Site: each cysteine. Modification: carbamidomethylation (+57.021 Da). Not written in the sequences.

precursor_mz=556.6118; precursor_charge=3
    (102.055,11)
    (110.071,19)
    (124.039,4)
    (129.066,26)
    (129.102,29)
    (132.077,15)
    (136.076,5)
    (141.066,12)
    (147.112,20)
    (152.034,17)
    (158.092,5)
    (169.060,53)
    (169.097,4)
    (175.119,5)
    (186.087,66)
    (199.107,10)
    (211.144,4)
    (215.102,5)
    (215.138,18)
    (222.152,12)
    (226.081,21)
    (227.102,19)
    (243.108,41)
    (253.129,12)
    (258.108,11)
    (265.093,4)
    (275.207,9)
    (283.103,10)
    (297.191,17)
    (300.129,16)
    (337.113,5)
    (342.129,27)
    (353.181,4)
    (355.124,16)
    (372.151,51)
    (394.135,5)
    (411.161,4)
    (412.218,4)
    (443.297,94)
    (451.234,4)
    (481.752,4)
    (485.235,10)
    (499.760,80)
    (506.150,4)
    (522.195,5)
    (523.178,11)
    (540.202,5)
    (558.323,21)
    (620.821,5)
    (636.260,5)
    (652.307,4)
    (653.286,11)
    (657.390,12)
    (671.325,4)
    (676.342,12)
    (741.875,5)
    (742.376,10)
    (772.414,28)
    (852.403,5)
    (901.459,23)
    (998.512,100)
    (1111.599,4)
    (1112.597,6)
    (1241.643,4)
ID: GQNQELPEDVDPAKK [99%]
Mods: none; Precursor mass error: -1.6 ppm; Backbone bonds with an ion: 12 of 14; Neutral mass: 1666.814 Da; Order not shown by the fragments: G1-Q2, P12-A13
Matched peaks:
102.055 → immonium E
129.102 → y1-H2O
147.112 → y1
158.092 → a2
169.060 → b2-NH3
169.097 → int PA
186.087 → b2
199.107 → int PE-CO
211.144 → int LP
215.102 → int DV
222.152 → y4++
227.102 → int PE
243.108 → int QN
258.108 → int QE
275.207 → y2
283.103 → b3-NH3
297.191 → int PAK
300.129 → b3
342.129 → int PED
372.151 → int NQE
411.161 → b4-NH3
412.218 → int DPAK
443.297 → y4
451.234 → y8++
485.235 → int NQEL
499.760 → y9++
540.202 → b5-NH3
558.323 → y5
620.821 → y11++
652.307 → b6-H2O
653.286 → b6-NH3
657.390 → y6
676.342 → y12-NH3++
741.875 → y13++
772.414 → y7
901.459 → y8
998.512 → y9
1111.599 → y10
1112.597 → y10 isotope

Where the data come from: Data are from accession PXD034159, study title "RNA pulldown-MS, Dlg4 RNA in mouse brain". Source species: Mus musculus. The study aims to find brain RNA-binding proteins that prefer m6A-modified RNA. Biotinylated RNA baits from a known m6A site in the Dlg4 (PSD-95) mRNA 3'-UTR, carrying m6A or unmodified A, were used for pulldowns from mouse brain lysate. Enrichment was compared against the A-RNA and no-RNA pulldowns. The sample: material: brain lysate; extract: RNA pulldown eluate (biotin elution). The sample was digested using trypsin. Acquisition instrument: Q Exactive HF.